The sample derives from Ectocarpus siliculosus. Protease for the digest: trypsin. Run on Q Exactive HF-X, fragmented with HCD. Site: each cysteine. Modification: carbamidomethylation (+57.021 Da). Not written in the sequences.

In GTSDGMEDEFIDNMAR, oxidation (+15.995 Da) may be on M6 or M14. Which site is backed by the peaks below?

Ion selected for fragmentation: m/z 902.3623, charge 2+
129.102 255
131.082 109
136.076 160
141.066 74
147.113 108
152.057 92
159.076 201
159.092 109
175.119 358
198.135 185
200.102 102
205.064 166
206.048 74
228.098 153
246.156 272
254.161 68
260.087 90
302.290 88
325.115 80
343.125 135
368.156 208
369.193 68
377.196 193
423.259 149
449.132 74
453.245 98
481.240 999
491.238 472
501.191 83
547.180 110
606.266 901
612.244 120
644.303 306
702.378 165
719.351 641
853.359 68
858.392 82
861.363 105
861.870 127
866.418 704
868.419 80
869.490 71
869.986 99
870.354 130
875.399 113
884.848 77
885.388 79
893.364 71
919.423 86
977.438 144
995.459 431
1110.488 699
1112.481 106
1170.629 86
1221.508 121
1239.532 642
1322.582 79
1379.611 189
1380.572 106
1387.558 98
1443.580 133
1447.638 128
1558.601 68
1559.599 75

The signal assigned to y5 at 606.266, y7 at 866.418 and y9 at 1110.488 is compatible with M6 and not with M14. The position is M6, as in GTSDGM(+15.99)EDEFIDNMAR.

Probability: 0.99
Fragment matches: 606.266 = y5, 866.418 = y7, 1110.488 = y9, 1239.532 = y10, 719.351 = y6, 491.238 = y4, 995.459 = y8, 175.119 = y1, 246.156 = y2, 159.076 = b2, 377.196 = y3, 205.064 = internal-GM(+15.99), 228.098 = b3-H2O, 343.125 = b4-H2O, 1443.580 = y12, 547.180 = b6-H2O, 131.082 = a2, 260.087 = internal-SDG, 501.191 = b6-CH4SO, 1559.599 = y13 M+1, 449.132 = internal-DGM(+15.99)E, 141.066 = b2-H2O, 893.364 = precursor-H2O++, 1558.601 = y13